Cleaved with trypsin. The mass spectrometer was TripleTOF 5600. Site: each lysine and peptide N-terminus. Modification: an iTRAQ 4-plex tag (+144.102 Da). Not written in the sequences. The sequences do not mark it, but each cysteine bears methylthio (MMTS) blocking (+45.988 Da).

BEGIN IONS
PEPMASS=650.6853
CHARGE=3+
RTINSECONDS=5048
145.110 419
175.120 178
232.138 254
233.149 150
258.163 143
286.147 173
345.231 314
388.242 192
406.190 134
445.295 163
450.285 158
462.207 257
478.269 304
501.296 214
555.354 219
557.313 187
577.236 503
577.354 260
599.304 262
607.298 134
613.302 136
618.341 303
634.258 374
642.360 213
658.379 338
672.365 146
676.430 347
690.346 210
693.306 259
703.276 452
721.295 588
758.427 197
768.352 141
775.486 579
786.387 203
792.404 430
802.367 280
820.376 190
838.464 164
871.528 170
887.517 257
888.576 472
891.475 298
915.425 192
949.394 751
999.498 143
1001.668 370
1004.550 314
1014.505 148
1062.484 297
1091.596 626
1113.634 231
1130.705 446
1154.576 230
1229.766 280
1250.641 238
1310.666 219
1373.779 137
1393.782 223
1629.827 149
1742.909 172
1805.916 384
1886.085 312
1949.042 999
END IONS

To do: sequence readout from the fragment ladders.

Neutral precursor mass: 1949.034 Da, from m/z 650.6853 at charge 3+.

For the y series, read from the C-terminus and start from water plus a proton (19.018):
y1 175.120: +156.102 = R
y 676.430: +501.310 = an unassigned stretch
y 775.486: +99.056 = V
y 888.576: +113.090 = L/I
y 1001.668: +113.092 = L/I
y 1130.705: +129.037 = E
y 1229.766: +99.061 = V
Subtracting the last y ion from MH+: 720.28 = an unassigned stretch

b ladder (N-terminus first), start = proton (1.007):
b 462.207: +461.200 = an unassigned stretch
b 577.236: +115.029 = D
b 634.258: +57.022 = G
b 721.295: +87.037 = S
b 820.376: +99.081 = V
b 1062.484: +242.108 = a gap that fits E + L/I, or N + Q (order open)

Combined: [gap 461.200]DGSVELLV[gap 501.310]R. These steps give only the mass of each gap. L is written for L/I.

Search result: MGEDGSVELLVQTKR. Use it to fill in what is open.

[+144.1021]-MGE weighs 461.207, for the gap of 461.200.
QTK[+144.1021] weighs 501.303, for the gap of 501.310.
Its calculated mass is 1949.050 Da, and the precursor gives 1949.034.

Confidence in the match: secure
Explained peaks:
  145.110 cleaved tag
  175.120 y1
  388.242 y5^2
  462.207 b3
  577.236 b4
  634.258 b5
  676.430 y4
  703.276 b6-H2O
  721.295 b6
  775.486 y5
  802.367 b7-H2O
  820.376 b7
  888.576 y6
  949.394 b8
  1001.668 y7
  1062.484 b9
  1130.705 y8
  1229.766 y9